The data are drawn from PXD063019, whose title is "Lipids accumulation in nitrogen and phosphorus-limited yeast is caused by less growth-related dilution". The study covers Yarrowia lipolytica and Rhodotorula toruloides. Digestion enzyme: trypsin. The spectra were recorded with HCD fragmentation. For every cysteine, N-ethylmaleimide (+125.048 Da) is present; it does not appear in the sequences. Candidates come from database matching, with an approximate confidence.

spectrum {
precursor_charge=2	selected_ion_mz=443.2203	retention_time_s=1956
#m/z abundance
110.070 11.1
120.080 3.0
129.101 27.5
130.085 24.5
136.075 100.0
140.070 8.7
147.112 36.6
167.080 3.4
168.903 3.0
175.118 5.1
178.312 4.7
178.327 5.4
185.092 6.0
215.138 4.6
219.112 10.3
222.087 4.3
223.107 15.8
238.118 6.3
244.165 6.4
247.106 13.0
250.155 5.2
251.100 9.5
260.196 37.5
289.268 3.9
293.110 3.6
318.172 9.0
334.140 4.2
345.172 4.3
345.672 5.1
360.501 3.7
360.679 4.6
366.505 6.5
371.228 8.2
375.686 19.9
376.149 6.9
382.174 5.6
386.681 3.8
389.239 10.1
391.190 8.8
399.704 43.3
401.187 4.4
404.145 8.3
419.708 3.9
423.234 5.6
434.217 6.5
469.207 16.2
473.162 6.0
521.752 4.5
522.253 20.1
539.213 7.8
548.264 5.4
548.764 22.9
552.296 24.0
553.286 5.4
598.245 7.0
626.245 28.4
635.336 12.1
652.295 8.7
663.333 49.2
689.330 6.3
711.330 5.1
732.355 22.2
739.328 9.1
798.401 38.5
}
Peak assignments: 147.112 (y1); 260.196 (y2); 389.239 (y3); 552.296 (y4); 635.336 (y5); 318.172 (y5++); 798.401 (y6); 399.704 (y6++); 251.100 (b2); 334.140 (b3); 626.245 (b5); 739.328 (b6); 129.101 (y1-H2O); 130.085 (y1-NH3); 371.228 (y3-H2O); 391.190 (y6-NH3++); 223.107 (a2); 598.245 (a5); 711.330 (a6); 434.217 (prec-H2O++); 219.112 (int. YT(-18.01)-CO); 247.106 (int. YT(-18.01)); 293.110 (int. YE); 376.149 (int. T(-18.01)YE); 539.213 (int. YT(-18.01)YE); 136.075 (immonium Y)
Candidates, best first: {"SYT(-18.01)YEIK": 0.90}
Chemical formula: C42H60N8O13; Precursor error: -2.2 ppm; Observed mass: 884.426 Da; Order not fixed by the main ion series: none